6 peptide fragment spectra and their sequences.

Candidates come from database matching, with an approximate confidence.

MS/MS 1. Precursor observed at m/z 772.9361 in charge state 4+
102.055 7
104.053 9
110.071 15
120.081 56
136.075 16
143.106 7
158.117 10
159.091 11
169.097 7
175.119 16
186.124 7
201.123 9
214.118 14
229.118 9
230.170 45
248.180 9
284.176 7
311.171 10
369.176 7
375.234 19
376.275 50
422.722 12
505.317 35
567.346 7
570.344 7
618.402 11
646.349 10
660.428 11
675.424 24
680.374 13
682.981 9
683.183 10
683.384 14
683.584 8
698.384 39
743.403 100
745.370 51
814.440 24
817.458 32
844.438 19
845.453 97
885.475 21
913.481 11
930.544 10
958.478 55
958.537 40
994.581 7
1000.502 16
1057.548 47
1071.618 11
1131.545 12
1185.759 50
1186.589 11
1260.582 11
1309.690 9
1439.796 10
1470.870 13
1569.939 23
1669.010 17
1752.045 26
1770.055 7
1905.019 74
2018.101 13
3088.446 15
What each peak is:
845.45 b5+
1905.02 y13+
120.08 Imm-F
376.28 y1+
230.17 tag ion
958.54 b6+
698.38 b4+
505.32 y2+
817.46 a5+
675.42 y4+
110.07 Imm-H
2018.10 y14+
680.37 b4-H2O+
618.40 y3+
1071.62 b7+
913.48 int(PK[TMT6plex]DVED)
930.54 a6+
104.05 Imm-M
102.06 Imm-E
567.35 b3+
570.34 int(PK[TMT6plex]D)
284.18 b3++
Top hit: [TMT6plex]-HLSMFILLPK[TMT6plex]DVEDESTGLEK[TMT6plex] - 99%

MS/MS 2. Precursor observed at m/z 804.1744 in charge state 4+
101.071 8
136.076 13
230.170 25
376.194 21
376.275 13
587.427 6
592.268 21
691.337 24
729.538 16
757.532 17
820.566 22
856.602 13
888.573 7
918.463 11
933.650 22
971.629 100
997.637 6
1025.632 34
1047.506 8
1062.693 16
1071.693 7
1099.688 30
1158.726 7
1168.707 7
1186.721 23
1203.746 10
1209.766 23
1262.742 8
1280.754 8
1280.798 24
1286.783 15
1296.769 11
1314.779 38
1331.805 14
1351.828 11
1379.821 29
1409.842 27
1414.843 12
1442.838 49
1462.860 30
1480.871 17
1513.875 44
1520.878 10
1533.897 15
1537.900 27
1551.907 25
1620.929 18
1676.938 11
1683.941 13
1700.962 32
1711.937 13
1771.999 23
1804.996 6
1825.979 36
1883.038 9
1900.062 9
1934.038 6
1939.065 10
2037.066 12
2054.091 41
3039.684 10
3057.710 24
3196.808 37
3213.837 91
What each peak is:
2054.09 b15+
1825.98 b13+
1025.63 b5+
1462.86 b10-H2O+
1379.82 b9+
230.17 tag ion
1551.91 b11+
691.34 y6+
592.27 y5+
376.19 y3+
1480.87 b10+
1533.90 b11-H2O+
1711.94 b12+
1683.94 a12+
2037.07 b15-NH3+
918.46 y8+
1351.83 a9+
1939.07 b14+
1280.75 b8+
1262.74 b8-H2O+
1047.51 y9+
888.57 b4+
997.64 a5+
Top hit: [TMT6plex]-VAMK[TMT6plex]HPSAVTAC[Carbamidomethyl]NLDLENLVTDSNR - 98%

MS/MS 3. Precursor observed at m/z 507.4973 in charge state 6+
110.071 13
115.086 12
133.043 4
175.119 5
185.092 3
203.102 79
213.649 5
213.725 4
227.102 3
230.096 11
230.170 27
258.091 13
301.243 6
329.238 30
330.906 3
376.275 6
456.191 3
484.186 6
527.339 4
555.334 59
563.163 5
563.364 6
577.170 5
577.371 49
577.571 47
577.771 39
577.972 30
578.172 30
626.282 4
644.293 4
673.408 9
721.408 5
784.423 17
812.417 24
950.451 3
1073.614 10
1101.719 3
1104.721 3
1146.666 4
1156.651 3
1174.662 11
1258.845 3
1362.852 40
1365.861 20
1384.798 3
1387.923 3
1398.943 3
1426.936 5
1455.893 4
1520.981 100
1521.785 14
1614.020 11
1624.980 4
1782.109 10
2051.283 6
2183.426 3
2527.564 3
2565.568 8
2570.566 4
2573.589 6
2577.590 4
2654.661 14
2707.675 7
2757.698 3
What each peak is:
230.17 tag ion
1614.02 y8+
1782.11 y10+
673.41 y4+
376.28 y1+
1426.94 b8+
1258.85 b6+
1387.92 y6+
1398.94 a8+
Top hit: [TMT6plex]-AAATK[TMT6plex]K[TMT6plex]PAPEK[TMT6plex]K[TMT6plex]PAEK[TMT6plex] - 90%

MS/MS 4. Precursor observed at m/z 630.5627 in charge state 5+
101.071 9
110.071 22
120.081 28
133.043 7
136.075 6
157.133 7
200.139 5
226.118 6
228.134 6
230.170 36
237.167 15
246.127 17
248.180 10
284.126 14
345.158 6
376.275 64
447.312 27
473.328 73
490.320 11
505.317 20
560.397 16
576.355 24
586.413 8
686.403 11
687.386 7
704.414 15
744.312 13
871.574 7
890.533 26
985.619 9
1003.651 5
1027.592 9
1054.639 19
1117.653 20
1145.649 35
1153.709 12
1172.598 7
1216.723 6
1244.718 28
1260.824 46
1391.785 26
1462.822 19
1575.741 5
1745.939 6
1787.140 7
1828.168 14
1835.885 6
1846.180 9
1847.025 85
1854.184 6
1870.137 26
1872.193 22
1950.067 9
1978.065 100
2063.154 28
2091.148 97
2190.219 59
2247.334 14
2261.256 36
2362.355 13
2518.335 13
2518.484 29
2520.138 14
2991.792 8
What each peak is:
1978.07 b11+
2091.15 b12+
1847.03 b10+
376.28 y1+
2190.22 b13+
230.17 tag ion
2261.26 b14+
2063.15 a12+
890.53 b4+
576.36 y3+
110.07 Imm-H
505.32 y2+
704.41 y4+
1153.71 y9-H2O+
686.40 y4-H2O+
1950.07 a11+
1027.59 b5+
101.07 Imm-Q
687.39 y4-NH3+
136.08 Imm-Y
Top hit: [TMT6plex]-K[TMT6plex]STDHPK[TMT6plex]YSDMIVAAIQAEK[TMT6plex] - 98%

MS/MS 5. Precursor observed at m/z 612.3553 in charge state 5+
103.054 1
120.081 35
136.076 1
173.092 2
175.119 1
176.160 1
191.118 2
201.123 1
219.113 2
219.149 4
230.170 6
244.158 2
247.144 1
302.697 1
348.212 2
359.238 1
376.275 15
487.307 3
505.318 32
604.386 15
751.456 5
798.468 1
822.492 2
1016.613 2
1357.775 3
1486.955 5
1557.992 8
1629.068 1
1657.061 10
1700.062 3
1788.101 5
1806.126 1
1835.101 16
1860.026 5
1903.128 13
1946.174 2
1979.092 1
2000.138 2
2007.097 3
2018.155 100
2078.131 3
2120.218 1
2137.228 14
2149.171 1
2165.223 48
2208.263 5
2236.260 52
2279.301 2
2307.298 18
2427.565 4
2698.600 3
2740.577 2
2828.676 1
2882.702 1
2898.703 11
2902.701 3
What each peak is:
2018.16 b12+
2236.26 b14+
2165.22 b13+
120.08 Imm-F
505.32 y2+
2307.30 b15+
376.28 y1+
604.39 y3+
2137.23 a13+
1903.13 b11+
1657.06 b9+
1557.99 b8+
230.17 tag ion
1788.10 b10+
751.46 y4+
2208.26 a14+
1486.96 b7+
219.15 int(FV-CO)
487.31 y2-H2O+
822.49 y5+
2279.30 a15+
2000.14 b12-H2O+
1016.61 b5+
191.12 int(FA-CO)
244.16 y2-H2O++
219.11 int(FA)
1629.07 a9+
302.70 y3++
247.14 int(FV)
Top hit: [TMT6plex]-ATK[TMT6plex]EQLK[TMT6plex]AVMDDFAAFVEK[TMT6plex] - 99%

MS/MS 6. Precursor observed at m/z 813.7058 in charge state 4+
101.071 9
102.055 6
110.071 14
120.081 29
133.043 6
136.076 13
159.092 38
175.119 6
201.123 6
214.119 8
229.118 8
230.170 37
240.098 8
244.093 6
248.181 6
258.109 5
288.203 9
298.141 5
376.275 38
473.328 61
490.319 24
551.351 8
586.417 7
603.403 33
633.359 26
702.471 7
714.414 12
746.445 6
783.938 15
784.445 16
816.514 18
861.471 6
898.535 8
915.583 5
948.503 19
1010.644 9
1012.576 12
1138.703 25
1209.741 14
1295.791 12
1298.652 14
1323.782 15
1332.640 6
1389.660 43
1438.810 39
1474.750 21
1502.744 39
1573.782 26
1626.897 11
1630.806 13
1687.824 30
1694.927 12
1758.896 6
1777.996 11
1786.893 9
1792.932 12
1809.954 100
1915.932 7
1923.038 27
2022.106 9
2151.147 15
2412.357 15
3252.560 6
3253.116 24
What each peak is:
1809.95 b11+
1438.81 b8+
376.28 y1+
159.09 Imm-W
230.17 tag ion
603.40 y3+
120.08 Imm-F
1923.04 b12+
1138.70 b5+
490.32 y2+
816.51 y5+
784.45 b9++ isotope
783.94 b9++
1323.78 b7+
2151.15 b14+
1209.74 b6+
136.08 Imm-Y
1295.79 a7+
1792.93 b11-NH3+
1694.93 b10+
2022.11 b13+
1010.64 b4+
101.07 Imm-Q
214.12 int(VN)
229.12 int(DL)
702.47 y4+
201.12 int(DL-CO)
102.06 Imm-E
244.09 int(DQ)
915.58 y6+
Top hit: [TMT6plex]-K[TMT6plex]YFLQANDQQDLVEWVNVLNK[TMT6plex] - 99%

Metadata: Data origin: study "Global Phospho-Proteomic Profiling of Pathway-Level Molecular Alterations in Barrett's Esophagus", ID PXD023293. The material is from Homo sapiens. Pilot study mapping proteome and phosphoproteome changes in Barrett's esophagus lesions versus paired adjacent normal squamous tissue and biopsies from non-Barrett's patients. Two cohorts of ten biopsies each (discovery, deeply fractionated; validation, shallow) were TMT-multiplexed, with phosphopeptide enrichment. Enzyme: trypsin. Mass spectrometer used: Q Exactive HF-X. Peaks come from MaxQuant's processed lists, in which most multiply charged fragments are given as 1+.